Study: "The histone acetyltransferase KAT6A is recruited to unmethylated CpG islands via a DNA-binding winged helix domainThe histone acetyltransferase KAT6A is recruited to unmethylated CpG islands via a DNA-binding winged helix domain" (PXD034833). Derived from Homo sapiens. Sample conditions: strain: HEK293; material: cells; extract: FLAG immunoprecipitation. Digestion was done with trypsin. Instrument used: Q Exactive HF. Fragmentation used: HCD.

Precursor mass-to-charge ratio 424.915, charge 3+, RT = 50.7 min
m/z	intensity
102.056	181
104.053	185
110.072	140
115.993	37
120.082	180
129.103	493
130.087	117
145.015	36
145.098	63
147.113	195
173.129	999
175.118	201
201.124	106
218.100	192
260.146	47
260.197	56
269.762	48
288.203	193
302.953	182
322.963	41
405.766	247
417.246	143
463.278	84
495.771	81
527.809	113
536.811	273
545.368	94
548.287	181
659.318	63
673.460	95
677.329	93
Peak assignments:
imm. H 110.072
imm. F 120.082
y1-18 129.103
y1-17 130.087
y1 147.113
a2 173.129
b2 201.124
y2 260.197
y7^2 405.766
y8^2 463.278
y9-18^2 527.809
y9^2 536.811
y5 545.368
y6 673.460
Candidate: SLFDHKALTLK, almost certain, 99%
Molecular formula: C59H97N15O16 | Share of listed intensity explained: 62% | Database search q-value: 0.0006 | From protein: Methylcytosine dioxygenase TET2 (TET2, Q6N021) | Measured neutral mass: 1271.723 Da